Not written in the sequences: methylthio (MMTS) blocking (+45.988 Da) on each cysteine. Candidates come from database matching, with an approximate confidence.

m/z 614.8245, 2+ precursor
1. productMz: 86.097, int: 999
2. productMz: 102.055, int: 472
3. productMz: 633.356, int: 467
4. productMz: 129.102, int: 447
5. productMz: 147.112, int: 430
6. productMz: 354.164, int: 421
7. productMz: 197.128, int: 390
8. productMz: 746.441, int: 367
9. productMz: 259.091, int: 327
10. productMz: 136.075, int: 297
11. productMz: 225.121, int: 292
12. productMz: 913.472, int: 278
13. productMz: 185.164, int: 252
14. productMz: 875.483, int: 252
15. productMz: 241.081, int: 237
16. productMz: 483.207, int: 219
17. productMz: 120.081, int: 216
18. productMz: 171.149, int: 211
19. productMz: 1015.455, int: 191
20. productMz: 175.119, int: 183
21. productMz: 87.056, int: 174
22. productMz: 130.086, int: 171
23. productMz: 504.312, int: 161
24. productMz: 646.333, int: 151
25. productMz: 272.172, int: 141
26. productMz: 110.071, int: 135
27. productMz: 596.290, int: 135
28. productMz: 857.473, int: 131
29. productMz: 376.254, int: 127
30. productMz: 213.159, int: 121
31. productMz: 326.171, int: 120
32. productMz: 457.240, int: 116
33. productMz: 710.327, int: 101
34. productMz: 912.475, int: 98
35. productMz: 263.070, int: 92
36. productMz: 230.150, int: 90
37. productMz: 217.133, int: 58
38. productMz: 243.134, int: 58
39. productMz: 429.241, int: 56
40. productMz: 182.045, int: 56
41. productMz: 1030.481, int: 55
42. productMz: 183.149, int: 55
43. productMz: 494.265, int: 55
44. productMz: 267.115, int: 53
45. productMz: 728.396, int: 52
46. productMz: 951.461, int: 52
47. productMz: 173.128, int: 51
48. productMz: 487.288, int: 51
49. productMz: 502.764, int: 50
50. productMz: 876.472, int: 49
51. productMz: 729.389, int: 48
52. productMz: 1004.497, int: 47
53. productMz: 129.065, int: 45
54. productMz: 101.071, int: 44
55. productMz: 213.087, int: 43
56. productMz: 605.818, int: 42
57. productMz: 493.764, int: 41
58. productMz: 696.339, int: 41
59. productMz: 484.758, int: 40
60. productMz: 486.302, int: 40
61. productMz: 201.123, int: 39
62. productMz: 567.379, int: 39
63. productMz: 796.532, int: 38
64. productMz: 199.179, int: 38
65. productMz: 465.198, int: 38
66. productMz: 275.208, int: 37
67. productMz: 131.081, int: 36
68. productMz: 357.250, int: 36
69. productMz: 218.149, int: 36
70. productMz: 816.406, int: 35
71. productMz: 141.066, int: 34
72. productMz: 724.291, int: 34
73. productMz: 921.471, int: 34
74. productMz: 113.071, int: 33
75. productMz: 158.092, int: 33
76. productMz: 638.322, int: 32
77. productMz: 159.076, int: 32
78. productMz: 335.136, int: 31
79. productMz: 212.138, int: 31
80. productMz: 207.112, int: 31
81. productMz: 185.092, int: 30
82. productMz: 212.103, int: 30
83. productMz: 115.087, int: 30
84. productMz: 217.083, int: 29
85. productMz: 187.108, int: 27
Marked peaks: imm. L/I 86.097, imm. Q 101.071, imm. E 102.055, y1-18 129.102, y1-17 130.086, y1 147.112, a2 197.128, b2-18 207.112, internal TK-18 212.138, b2 225.121, internal TK 230.150, internal EE-18 241.081, internal LE 243.134, internal EE 259.091, y2 275.208, a3 326.171, b3 354.164, y3 376.254, y7-18^2 429.241, b4-18 465.198, b4 483.207, y4-18 486.302, y4-17 487.288, y8-18^2 493.764, y8^2 502.764, y4 504.312, b5 596.290, precursor-18^2 605.818, y5 633.356, y6 746.441, y7-18 857.473, y7 875.483
Putative peptide: (-17.03)-QLEELEQTKK (confidence 0.99)
Mods: cyclisation to pyroglutamate on the N-terminus
Monoisotopic mass: 1227.6347 Da
Precursor error: -0.2 ppm
Explained intensity: 61%
Cleavages seen: 8 of 9
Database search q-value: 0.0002
Taxon: Saccharomyces cerevisiae

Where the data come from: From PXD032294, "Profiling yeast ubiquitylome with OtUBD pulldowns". The sample comes from Saccharomyces cerevisiae. Proteolysis: trypsin. Run on Q Exactive.